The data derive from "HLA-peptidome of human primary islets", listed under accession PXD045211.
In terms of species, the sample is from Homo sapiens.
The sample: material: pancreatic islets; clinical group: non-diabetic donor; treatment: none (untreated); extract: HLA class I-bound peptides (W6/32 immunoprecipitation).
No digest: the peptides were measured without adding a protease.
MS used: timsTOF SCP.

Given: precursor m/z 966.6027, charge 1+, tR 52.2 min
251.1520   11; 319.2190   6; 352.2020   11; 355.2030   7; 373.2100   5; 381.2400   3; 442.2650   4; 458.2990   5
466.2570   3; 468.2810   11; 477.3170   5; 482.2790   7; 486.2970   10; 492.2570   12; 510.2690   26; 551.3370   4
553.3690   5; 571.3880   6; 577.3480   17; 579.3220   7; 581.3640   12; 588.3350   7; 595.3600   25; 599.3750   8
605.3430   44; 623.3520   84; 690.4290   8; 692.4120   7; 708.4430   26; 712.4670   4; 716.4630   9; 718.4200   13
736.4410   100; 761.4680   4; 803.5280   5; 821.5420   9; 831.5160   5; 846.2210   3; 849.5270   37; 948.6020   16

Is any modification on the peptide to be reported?
Modifications to report: none.

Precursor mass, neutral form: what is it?
965.595 Da = 1 × (m/z − 1.00728).

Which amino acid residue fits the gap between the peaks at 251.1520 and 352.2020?
They sit 101.0500 apart, and that matches threonine (T) (residue mass 101.0477).

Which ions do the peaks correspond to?
251.1520 (b2), 352.2020 (b3), 373.2100 (internal LTGT), 482.2790 (a5), 492.2570 (b5-18), 510.2690 (b5), 595.3600 (a6), 605.3430 (b6-18), 623.3520 (b6), 708.4430 (a7), 716.4630 (y7), 718.4200 (b7-18), 736.4410 (b7), 821.5420 (a8), 831.5160 (b8-18), 849.5270 (b8), 948.6020 (p-18)

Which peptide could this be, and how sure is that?
1. HLTGTLILV, near certain

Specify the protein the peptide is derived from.
SH3 domain-binding protein 4 (SH3BP4, Q9P0V3), residues 934 to 942.

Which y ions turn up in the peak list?
y7.